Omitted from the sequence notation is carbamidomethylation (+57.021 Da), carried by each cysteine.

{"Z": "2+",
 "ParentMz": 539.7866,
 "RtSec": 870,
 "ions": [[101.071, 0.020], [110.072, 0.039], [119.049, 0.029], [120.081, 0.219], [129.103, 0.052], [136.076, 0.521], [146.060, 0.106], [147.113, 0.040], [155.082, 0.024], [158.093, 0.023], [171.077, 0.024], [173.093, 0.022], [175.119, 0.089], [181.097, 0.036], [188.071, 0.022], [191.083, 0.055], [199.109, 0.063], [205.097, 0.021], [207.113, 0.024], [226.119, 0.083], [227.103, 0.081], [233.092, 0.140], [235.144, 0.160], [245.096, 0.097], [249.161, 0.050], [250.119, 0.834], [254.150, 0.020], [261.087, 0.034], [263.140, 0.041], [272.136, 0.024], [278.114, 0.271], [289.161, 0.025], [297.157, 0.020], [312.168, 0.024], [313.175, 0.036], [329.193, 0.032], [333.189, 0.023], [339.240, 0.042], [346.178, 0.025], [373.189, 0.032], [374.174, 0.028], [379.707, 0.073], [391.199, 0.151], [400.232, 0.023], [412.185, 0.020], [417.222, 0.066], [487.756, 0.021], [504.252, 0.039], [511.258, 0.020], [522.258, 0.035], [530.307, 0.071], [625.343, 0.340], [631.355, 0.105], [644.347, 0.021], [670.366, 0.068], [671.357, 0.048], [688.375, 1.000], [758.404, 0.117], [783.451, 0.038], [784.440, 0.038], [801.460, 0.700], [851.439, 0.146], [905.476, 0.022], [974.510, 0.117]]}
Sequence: NYIGTLQNR
Confidence in the match: secure, 99%
Also possible: none
Chemical formula: C46H75N15O15 | Calculated mass: 1077.5567 Da | Bonds covered: 7 of 8 | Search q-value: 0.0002 | Neutral mass: 1077.559 Da
Marked peaks: immonium Q at 101.071; immonium Y at 136.076; y1-17 at 158.093; y1 at 175.119; a2 at 250.119; b2-17 at 261.087; y2-17 at 272.136; b2 at 278.114; y2 at 289.161; b3-18 at 373.189; b3-17 at 374.174; b3 at 391.199; y3 at 417.222; y4 at 530.307; y5 at 631.355; b6-18 at 644.347; y6-18 at 670.366; y6 at 688.375; y7-18 at 783.451; y7-17 at 784.440; y7 at 801.460

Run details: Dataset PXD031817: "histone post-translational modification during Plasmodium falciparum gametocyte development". The sample derives from Plasmodium falciparum 3D7. Experimental condition: strain: 3D7; material: gametocytes; extract: acid-extracted histones, in-gel digest. Protease used: trypsin. MS instrument: Q Exactive Plus.